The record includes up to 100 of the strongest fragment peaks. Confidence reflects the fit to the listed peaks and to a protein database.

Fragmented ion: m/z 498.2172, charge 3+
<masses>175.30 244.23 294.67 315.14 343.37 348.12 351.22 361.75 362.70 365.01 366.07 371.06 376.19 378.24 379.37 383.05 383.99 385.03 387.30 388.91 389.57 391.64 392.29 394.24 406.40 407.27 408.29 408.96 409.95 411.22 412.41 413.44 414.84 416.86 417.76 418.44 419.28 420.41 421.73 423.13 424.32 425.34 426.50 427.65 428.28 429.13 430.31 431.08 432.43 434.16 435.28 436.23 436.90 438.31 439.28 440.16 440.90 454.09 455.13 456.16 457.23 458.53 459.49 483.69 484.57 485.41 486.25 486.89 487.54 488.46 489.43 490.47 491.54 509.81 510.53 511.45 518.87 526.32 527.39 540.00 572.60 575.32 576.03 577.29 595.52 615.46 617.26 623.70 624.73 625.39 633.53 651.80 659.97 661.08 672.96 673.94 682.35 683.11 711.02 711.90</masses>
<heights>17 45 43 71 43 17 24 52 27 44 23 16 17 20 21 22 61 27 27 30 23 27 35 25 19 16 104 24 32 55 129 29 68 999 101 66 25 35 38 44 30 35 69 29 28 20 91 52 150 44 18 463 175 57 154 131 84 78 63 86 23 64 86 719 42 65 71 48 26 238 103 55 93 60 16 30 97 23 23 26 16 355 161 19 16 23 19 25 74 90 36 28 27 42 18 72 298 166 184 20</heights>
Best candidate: EDDGKGY[+79.9663]FSAVPK, probability 70% or EDDGKGYFS[+79.9663]AVPK, probability 10%
Observed mass: 1491.630 Da
Explained peaks (first sequence):
244.23 y2
682.35 y12^2
575.32 b10^2
416.86 y11^3 or b4

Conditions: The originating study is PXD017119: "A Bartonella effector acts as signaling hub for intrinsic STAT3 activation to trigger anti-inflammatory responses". Source species: Mus musculus. Mouse dendritic-like JAWS II cells were induced to express GFP-fused Bartonella henselae effector BepD constructs. Phosphoproteomics was used to identify signaling changes, including STAT3 stimulation. Recorded for this sample: strain: JAWS II; extract: TiO2 phosphopeptide enrichment. For these measurements the instrument was LTQ Orbitrap Elite. Fragment m/z values are accurate only to about 0.5.